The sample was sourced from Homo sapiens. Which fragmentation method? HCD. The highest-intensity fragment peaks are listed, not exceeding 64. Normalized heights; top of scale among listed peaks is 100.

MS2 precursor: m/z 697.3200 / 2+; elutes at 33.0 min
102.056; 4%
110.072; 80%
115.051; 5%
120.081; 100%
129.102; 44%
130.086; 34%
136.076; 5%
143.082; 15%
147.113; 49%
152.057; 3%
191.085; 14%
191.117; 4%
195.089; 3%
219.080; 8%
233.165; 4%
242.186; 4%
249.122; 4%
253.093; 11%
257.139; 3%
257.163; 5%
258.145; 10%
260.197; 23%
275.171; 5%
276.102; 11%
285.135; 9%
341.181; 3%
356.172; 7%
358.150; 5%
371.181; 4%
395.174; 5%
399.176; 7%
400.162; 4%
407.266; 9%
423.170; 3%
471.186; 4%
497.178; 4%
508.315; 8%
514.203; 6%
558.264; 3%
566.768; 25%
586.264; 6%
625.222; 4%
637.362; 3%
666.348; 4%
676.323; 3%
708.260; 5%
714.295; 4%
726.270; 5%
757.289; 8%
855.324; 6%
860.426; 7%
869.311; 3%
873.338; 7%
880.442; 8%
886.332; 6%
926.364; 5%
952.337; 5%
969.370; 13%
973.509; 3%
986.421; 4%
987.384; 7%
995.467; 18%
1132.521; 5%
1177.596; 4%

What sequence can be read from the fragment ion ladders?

Neutral mass 1392.625 Da (precursor m/z 697.3200, 2+).

The y series is read from the C-terminus and starts from water plus a proton (19.018):
y1 147.113: +128.095 = K
y2 260.197: +113.084 = L/I
y3 407.266: +147.069 = F
y4 508.315: +101.049 = T
y5 637.362: +129.047 = E
y7 880.442: +243.080 = a gap that fits D + Q, or E + N (order open)
y8 995.467: +115.025 = D
y9 1132.521: +137.054 = H
What is left from the last y ion to MH+: 261.11 = a gap that fits F + N (order open)

Stepping through the b ions from the N-terminus, beginning from a proton (1.007):
b ion 115.051: +114.044 = tentatively N, or G + G
b ion 399.176: +284.125 = a gap that fits F + H (order open)
b ion 514.203: +115.027 = D
b ion 757.289: +243.086 = a gap that fits D + Q, or E + N, or G + W (order open)
b ion 886.332: +129.043 = E
b ion 987.384: +101.052 = T
Step from the final b ion to the whole peptide (MH+ - H2O): 388.24 = an unread stretch

From b 115.051, y 1132.521 and the neutral mass: 147.07 = F

Putting the steps together: {114.044}FHD{243.086}ETFLK. This is not a full sequence. Mass does not tell L from I, so L stands for either.

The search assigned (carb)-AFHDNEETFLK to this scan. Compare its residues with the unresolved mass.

(carb)-A accounts for the 114.044 gap (calc. 114.043).
NE accounts for the 243.086 gap (calc. 243.086).
Its calculated mass is 1392.631 Da, and the precursor gives 1392.625.

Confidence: high
Identified fragments: 147.113 -> y1 | 260.197 -> y2 | 407.266 -> y3 | 508.315 -> y4 | 637.362 -> y5 | 880.442 -> y7 | 995.467 -> y8 | 1132.521 -> y9 | 566.768 -> y9(2+) | 115.051 -> b1 | 399.176 -> b3 | 514.203 -> b4 | 757.289 -> b6 | 886.332 -> b7 | 987.384 -> b8 | 129.102 -> y1-H2O | 130.086 -> y1-NH3 | 242.186 -> y2-H2O | 869.311 -> b7-NH3 | 969.370 -> b8-H2O | 371.181 -> a3 | 249.122 -> int TF | 253.093 -> int HD | 257.139 -> int FH-CO | 285.135 -> int FH | 400.162 -> int FHD | 102.056 -> E immonium | 110.072 -> H immonium | 120.081 -> F immonium